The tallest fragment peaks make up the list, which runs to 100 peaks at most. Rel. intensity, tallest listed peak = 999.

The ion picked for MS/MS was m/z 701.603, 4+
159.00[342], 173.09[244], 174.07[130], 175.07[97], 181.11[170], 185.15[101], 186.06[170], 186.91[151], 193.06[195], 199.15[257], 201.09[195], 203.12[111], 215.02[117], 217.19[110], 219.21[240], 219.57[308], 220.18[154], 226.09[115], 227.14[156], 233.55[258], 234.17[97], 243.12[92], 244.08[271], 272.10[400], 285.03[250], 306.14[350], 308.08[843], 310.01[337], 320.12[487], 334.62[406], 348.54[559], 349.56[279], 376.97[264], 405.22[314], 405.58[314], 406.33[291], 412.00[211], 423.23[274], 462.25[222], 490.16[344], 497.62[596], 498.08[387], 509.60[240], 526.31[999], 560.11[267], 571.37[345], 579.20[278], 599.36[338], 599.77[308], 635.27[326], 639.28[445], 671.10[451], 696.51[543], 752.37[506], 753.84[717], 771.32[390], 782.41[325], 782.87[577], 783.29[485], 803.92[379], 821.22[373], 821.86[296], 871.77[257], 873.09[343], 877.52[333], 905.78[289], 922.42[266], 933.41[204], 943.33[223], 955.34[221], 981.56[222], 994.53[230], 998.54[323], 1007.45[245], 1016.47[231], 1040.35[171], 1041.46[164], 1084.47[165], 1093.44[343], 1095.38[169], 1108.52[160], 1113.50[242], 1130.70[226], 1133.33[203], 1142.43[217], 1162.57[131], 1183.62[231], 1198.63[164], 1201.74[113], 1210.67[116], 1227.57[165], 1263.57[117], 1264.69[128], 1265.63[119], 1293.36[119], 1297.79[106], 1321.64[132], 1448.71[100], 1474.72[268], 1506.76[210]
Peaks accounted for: y2 310.01, y3 423.23, y9 1093.44, y11 1263.57, y14 1506.76, y14^2 753.84, b2 272.10, b3^2 233.55, b5^2 348.54, b6^2 405.58, b7 922.42, b8^2 526.31, b9 1198.63, b9^2 599.77, b10 1297.79, b13^2 771.32, b18-H2O^2 994.53, a2 244.08, b4-H2O or y16-H2O^3 579.20
Top hit: RDH[+57.0215]MVLLEFVTAAGITHGMDELYK - very low, 20%; else RDHMVLLEFVTAAGITH[+57.0215]GMDELYK - very low, 10%; else RDHMVLLEFVTAAGITHGM[+57.0215]DELYK - very low, 5%; else RDHMVLLEFVTAAGITHGMDE[+57.0215]LYK - very low, 5%
Too few site-determining ions to place the modification firmly.
Observed mass: 2802.383 Da

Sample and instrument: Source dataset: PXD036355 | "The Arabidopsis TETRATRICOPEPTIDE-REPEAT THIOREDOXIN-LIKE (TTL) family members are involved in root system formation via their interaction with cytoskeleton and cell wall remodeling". The sample was prepared from Arabidopsis thaliana. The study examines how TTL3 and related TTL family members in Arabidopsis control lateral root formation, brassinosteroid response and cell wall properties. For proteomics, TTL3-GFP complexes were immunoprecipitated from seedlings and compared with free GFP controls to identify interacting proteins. Sample conditions: material: seedlings (2-week-old); extract: anti-GFP immunoprecipitate. Proteins were digested with trypsin. What were the spectra measured on? Orbitrap Fusion. Expect fragment mass errors of up to 0.5 m/z.